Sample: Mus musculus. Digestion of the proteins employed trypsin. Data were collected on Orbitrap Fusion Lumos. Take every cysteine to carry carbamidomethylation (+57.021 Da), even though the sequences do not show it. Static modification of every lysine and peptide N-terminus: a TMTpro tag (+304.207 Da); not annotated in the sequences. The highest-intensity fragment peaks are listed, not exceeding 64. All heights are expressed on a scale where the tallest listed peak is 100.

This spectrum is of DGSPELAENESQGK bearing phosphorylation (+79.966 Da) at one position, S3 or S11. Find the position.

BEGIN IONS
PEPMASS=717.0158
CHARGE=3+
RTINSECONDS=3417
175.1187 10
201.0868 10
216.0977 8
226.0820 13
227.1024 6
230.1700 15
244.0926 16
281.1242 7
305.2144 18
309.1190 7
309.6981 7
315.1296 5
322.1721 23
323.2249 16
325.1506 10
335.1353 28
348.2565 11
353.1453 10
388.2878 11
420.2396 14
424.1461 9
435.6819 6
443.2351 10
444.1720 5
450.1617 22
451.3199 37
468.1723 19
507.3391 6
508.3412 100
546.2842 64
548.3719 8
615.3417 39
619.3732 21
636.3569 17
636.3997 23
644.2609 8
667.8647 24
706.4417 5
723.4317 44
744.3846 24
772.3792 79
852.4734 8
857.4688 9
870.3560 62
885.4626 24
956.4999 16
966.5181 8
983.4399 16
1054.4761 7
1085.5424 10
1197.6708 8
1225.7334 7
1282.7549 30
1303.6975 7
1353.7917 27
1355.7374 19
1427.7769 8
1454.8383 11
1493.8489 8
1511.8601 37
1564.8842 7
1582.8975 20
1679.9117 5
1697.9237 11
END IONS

S3 fits y4 at 723.4317, b5 at 870.3560 and b6 at 983.4399; the alternative, S11, fails to. S3 is the site: DGS[Phospho]PELAENESQGK.

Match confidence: 0.99
Interpreted peaks: 508.3412 (y2), 772.3792 (b5-H3PO4), 546.2842 (b3-H3PO4), 870.3560 (b5), 723.4317 (y4), 451.3199 (y1), 744.3846 (y11-H2O²⁺), 885.4626 (b6-H3PO4), 636.3997 (y3), 619.3732 (y3-NH3), 305.2144 (intact tag), 956.4999 (b7-H3PO4), 983.4399 (b6), 244.0926 (int. EN), 420.2396 (b1), 226.0820 (int. EN-H2O), 1085.5424 (b8-H3PO4), 201.0868 (int. AE), 644.2609 (b3), 216.0977 (int. SQ), 852.4734 (y5), 966.5181 (y6), 1054.4761 (b7), 227.1024 (int. PE), 315.1296 (int. AEN), 444.1720 (int. AENE)